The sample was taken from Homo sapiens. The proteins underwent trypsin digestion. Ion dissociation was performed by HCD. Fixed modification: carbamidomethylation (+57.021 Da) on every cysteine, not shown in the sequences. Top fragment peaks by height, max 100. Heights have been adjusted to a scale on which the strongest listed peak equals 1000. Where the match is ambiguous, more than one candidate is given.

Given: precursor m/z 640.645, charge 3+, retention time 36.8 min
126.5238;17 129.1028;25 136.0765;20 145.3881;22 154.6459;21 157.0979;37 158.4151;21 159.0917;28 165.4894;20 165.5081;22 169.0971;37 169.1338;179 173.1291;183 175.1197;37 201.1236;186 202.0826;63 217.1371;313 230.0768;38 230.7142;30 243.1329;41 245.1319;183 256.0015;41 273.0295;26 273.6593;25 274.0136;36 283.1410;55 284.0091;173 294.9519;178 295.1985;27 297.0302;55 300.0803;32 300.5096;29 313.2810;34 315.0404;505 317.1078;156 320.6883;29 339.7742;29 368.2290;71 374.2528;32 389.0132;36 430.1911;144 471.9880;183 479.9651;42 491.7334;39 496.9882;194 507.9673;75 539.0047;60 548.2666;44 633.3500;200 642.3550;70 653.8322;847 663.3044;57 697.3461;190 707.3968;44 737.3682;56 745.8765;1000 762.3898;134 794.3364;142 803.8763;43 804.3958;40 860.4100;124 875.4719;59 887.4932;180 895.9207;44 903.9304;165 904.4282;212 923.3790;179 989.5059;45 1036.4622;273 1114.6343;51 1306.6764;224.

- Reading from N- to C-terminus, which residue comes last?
  That is arginine (R).

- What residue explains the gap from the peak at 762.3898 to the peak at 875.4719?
  The spacing comes out at 113.0821. That corresponds to leucine or isoleucine (L/I), residue mass 113.0841.

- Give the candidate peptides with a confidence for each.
  ISNDPSPGYNIEQMAKR [confident, 99%]

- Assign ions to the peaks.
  {"y(1)": 175.1197, "y(3)": 374.2528, "y(5)": 633.3500, "y(6)": 762.3898, "y(7)": 875.4719, "y(8)": 989.5059, "y(11)": 1306.6764, "y(11)++": 653.8322, "y(12)++": 697.3461, "y(13)++": 745.8765, "y(15)++": 860.4100, "y(16)++": 903.9304, "b(2)": 201.1236, "b(4)": 430.1911, "y(13)-NH3++": 737.3682, "a(2)": 173.1291, "int. SN": 202.0826, "int. ND": 230.0768, "int. IE": 243.1329, "int. SND": 317.1078, "imm. Y": 136.0765, "y(16)++ isotope": 904.4282}

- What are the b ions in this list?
  b2 and b4.

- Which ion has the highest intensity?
  The ion y(13)++ accounts for m/z 745.8765: the last 13 residues (PSPGYNIEQMAKR), charge 2+.

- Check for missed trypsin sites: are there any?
  Count: 1. Location: after K16.